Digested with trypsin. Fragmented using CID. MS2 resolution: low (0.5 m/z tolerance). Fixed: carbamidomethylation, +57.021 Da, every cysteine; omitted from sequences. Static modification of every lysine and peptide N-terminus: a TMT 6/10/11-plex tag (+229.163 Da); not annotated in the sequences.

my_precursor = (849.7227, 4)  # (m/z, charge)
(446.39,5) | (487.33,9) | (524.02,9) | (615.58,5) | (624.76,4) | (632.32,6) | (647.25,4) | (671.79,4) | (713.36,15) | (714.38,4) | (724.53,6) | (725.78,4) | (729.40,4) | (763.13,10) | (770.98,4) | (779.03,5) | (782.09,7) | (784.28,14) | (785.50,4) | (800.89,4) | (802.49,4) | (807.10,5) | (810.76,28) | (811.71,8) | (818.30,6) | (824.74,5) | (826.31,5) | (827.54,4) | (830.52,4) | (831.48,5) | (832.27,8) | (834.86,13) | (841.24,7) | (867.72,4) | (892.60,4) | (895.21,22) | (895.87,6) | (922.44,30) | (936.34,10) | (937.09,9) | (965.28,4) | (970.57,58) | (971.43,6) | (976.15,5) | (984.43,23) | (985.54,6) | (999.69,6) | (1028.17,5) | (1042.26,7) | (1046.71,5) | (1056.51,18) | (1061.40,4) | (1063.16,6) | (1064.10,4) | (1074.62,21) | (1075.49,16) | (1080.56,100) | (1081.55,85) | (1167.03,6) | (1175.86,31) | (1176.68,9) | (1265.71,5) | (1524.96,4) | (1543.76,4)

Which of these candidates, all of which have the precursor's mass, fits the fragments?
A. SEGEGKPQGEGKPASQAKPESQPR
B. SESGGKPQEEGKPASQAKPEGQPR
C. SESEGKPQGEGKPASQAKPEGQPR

Pick A, SEGEGKPQGEGKPASQAKPESQPR.

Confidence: 0.99
Peak annotations:
446.39	b2
487.33	y4
524.02	b6++
632.32	b4
713.36	y6
729.40	b10++
763.13	y12++
784.28	y18+++
895.21	b18+++
922.44	y20+++
936.34	b12++
984.43	y22+++
1046.71	b6
1063.16	y16++
1074.62	b23+++
1175.86	y18++
1524.96	y12